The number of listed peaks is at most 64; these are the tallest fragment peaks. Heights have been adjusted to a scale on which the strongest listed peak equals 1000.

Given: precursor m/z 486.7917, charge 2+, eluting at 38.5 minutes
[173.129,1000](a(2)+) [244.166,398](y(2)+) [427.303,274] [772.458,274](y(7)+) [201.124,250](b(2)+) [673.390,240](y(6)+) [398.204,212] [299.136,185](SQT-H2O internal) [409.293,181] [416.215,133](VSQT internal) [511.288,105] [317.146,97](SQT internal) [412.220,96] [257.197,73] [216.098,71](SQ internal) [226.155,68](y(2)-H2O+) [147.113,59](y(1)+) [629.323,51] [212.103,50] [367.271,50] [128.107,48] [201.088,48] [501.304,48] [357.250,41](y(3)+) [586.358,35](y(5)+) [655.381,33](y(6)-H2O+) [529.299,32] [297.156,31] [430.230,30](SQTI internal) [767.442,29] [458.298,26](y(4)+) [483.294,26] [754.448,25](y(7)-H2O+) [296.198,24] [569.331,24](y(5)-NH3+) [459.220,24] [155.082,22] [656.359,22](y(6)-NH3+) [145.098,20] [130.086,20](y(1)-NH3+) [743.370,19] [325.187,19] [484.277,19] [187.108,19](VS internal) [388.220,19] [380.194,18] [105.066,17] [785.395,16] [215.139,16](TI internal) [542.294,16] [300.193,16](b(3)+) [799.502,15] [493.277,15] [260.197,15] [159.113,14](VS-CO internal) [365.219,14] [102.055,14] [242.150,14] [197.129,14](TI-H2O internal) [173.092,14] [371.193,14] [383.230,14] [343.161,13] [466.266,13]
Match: SIVSQTIPK
Certainty: 0.99
Modified residues: none
Mass error: +3.8 ppm
Matched intensity: 64%
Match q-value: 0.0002
Source protein: Coiled-coil domain-containing protein 91 (CCDC91, Q7Z6B0)
Observed mass: 971.569 Da

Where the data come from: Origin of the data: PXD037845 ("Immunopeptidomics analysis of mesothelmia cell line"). Biological source: Homo sapiens. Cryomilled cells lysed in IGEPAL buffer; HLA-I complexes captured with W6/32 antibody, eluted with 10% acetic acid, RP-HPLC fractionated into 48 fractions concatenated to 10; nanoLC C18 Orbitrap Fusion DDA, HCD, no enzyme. The peptides went into the measurement without being digested by a protease. MS instrument: Orbitrap Fusion.